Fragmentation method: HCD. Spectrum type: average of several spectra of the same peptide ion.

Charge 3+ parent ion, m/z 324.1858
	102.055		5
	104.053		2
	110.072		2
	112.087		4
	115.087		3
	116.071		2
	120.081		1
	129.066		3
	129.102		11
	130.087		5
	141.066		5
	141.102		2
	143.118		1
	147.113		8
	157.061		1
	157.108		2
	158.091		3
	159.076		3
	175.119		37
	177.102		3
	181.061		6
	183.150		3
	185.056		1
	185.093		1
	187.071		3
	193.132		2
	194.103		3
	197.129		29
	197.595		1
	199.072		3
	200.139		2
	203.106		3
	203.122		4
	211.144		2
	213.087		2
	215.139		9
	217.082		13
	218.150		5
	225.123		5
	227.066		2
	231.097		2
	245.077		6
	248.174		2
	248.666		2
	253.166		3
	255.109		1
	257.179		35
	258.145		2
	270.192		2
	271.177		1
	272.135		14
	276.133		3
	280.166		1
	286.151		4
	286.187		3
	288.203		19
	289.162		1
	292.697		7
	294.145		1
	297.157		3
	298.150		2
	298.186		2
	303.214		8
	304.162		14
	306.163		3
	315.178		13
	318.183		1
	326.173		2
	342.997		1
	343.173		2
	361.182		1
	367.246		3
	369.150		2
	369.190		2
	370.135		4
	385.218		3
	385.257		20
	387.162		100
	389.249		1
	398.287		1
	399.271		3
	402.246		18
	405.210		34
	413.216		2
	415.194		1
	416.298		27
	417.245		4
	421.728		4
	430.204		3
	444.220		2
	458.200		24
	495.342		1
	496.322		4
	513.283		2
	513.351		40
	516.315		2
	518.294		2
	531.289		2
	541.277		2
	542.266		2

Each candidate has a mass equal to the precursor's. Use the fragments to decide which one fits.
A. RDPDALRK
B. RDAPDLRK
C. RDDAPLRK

The peptide is RDDAPLRK (C).

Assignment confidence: 99%
Annotated peaks:
ion	m/z
y1	147.113
y2	303.214
y3	416.298
y4	513.351
y4²⁺	257.179
y5²⁺	292.697
b2	272.135
b3	387.162
b4	458.200
y1-H2O	129.102
y1-NH3	130.087
y2-NH3	286.187
y3-H2O	398.287
y3-NH3	399.271
y3-NH3²⁺	200.139
y4-H2O	495.342
y4-NH3	496.322
y4-NH3²⁺	248.666
b2-NH3	255.109
b3-H2O	369.150
b3-NH3	370.135
a4	430.204
precursor-H2O³⁺	318.183
int(DA-CO)	159.076
int(PL-CO)	183.150
int(DA)	187.071
int(PL)	211.144
int(LR)	270.192
int(PLR)	367.246
immonium R-NH3	112.087